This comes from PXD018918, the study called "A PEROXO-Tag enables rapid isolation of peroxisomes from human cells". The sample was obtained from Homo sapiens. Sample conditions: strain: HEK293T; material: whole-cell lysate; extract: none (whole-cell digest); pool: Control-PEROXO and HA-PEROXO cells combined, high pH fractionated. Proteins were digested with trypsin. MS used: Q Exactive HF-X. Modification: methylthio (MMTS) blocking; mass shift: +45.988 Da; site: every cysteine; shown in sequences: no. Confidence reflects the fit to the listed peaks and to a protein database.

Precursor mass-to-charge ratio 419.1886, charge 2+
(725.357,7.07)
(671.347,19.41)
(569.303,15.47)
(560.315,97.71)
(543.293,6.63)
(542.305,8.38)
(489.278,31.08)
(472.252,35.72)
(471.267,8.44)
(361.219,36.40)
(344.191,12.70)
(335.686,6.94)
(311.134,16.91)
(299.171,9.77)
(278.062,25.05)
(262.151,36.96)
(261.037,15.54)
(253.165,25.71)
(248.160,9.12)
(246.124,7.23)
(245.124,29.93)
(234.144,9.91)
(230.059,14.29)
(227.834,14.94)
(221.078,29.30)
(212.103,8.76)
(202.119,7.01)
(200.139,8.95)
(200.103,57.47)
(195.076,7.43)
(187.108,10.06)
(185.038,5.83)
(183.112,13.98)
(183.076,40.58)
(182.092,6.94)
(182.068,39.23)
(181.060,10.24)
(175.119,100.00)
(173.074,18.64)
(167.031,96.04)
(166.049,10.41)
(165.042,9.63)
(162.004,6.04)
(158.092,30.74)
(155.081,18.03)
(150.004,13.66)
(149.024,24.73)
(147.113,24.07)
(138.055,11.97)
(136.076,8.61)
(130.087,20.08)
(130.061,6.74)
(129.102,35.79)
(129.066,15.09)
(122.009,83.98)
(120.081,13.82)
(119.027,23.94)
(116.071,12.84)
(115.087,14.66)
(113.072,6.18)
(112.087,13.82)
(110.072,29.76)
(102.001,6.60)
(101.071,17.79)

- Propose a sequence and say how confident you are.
  CQAQVSR [high, 99%]

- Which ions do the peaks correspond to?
  101.071 = immonium Q; 112.087 = immonium R-NH3; 122.009 = a1; 158.092 = y1-NH3; 175.119 = y1; 187.108 = VS internal; 200.103 = QA internal; 245.124 = y2-NH3; 261.037 = b2-NH3; 262.151 = y2; 278.062 = b2; 299.171 = AQV internal; 335.686 = y6-H2O 2+; 344.191 = y3-NH3; 361.219 = y3; 471.267 = y4-H2O; 472.252 = y4-NH3; 489.278 = y4; 542.305 = y5-H2O; 543.293 = y5-NH3; 560.315 = y5; 671.347 = y6-NH3

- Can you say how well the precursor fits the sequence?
  Theory gives m/z 419.1889; the error is then -0.8 ppm.

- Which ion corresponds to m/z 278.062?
  m/z 278.062 is b2: the first 2 residues (CQ), charge 1+.